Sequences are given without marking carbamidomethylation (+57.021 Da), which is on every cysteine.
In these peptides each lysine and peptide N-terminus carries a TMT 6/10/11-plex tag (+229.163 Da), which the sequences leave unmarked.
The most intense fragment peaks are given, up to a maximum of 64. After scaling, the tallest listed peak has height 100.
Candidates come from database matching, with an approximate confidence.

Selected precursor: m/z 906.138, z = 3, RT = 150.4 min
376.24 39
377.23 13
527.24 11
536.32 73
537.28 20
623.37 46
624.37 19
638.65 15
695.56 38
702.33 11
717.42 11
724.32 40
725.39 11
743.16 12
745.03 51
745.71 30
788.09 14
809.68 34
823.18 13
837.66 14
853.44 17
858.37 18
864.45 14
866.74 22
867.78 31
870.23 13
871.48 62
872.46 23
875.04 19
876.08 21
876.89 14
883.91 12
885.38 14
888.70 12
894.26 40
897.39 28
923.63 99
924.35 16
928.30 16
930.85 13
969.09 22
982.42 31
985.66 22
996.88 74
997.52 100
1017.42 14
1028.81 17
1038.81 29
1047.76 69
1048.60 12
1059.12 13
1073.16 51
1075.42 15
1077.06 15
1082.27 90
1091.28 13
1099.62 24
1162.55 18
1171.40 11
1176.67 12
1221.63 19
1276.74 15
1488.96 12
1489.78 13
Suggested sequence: LALMLNDM(ox)ELVEDIFTSCK
How sure: 0.60
Not ruled out: LALM(ox)LNDMELVEDIFTSCK, probability 0.35
Precursor neutral mass: 2715.392 Da
Peak labels (best match):
b14++ 923.63
b17-H2O++ 1082.27
b15++ 996.88
y2+ 536.32
b16++ 1047.76
y5+ 871.48
b11++ 745.03
y3+ 623.37
y4+ 724.32
y1+ 376.24
b10++ 695.56
b12++ 809.68
y7+ 1099.62
y5+ isotope 872.46
y2+ isotope 537.28
y3+ isotope 624.37
y5-H2O+ 853.44
b9+ 1276.74
b17++ 1091.28
b11+ isotope 1489.78
y1+ isotope 377.23
b11+ 1488.96
b18++ 1171.40
y4+ isotope 725.39

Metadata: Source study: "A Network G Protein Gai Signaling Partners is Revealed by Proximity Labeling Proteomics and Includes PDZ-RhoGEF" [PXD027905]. This one is from Homo sapiens. Proteins were subjected to digestion with trypsin. The spectra come from Orbitrap Fusion, and fragmentation was by CID. Fragment m/z values are accurate only to about 0.5.